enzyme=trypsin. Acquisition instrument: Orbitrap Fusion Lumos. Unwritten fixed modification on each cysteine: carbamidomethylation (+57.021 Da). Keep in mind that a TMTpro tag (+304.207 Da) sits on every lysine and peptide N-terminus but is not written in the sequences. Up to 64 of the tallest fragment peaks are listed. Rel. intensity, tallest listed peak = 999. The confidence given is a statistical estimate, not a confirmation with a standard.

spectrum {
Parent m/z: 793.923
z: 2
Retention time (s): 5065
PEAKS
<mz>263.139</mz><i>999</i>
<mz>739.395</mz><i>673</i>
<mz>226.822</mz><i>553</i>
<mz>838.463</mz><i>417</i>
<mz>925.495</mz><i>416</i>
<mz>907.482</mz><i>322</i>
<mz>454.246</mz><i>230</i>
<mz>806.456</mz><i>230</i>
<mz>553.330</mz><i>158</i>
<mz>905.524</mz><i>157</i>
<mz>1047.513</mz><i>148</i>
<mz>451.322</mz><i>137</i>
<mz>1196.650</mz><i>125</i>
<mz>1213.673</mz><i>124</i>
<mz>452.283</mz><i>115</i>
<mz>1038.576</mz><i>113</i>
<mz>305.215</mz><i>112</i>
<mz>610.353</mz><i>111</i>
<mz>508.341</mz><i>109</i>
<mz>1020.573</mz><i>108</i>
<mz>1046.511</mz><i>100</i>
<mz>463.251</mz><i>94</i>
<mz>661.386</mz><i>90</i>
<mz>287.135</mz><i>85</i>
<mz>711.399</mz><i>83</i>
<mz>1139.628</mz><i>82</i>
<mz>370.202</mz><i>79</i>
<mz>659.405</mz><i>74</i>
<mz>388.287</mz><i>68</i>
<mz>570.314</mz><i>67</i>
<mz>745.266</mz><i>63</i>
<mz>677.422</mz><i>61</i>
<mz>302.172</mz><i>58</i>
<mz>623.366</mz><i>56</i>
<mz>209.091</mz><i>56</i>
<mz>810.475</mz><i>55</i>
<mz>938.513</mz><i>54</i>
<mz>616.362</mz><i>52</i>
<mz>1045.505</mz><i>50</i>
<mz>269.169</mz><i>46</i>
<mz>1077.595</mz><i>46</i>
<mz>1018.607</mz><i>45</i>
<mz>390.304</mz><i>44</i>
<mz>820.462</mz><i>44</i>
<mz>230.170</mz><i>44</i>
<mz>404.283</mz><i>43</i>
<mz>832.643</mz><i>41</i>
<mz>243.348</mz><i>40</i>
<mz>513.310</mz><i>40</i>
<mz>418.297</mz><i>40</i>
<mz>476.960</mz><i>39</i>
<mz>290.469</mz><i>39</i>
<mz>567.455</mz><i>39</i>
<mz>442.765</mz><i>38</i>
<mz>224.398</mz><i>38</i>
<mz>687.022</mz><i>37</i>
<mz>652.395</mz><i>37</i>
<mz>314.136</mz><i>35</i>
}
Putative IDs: {"FTGEVSLTGQPF": "99%"}
PTMs: only the fixed ones
Molecular formula: C67[13C]7H112N14[15N]2O22
Monoisotopic mass: 1585.8313 Da
Bond coverage: 10 of 11
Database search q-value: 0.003
Measured neutral mass: 1585.831 Da
Stretches of unproven order: P11-F12
Annotated peaks: y2 = 263.139; b1 = 452.283; b2 = 553.330; b3 = 610.353; b4 = 739.395; b5 = 838.463; b6 = 925.495; b7 = 1038.576; b8 = 1139.628; b9 = 1196.650; b6-H2O = 907.482; b7-H2O = 1020.573; a4 = 711.399; internal TGQ = 287.135; internal SLT = 302.172; cleaved tag = 305.215